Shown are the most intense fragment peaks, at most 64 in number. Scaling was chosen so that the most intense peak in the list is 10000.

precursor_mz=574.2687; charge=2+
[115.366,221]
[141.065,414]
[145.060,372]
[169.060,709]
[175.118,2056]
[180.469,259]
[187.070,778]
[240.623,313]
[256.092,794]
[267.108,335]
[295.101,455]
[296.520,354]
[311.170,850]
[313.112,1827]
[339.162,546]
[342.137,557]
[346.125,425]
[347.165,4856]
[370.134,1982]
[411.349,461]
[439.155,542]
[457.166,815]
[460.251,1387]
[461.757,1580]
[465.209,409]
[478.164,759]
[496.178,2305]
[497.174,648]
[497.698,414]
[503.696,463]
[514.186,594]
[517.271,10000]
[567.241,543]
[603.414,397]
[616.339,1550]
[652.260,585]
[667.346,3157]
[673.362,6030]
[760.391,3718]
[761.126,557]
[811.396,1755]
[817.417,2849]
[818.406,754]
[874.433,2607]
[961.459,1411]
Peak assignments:
- y1, 175.118
- y3, 347.165
- y4, 460.251
- y5, 517.271
- y6, 616.339
- y7, 673.362
- y8, 760.391
- y9, 817.417
- y10, 874.433
- y11, 961.459
- b2, 187.070
- b2-H2O, 169.060
- b3-H2O, 256.092
- b4-H2O, 313.112
- b5-H2O, 370.134
- b6-H2O, 457.166
- b7-H2O, 514.186
- internal-GS, 145.060
Leading candidate: EGSGGSGVGIGDR
Chance of being right: 99%
Modified residues: none | Chemical formula: C44H74N16O20 | Calculated mass: 1146.5265 Da | Error: -3.2 ppm | Precursor neutral mass: 1146.523 Da

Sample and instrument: Organism of origin: Homo sapiens. The fragmentation method was HCD.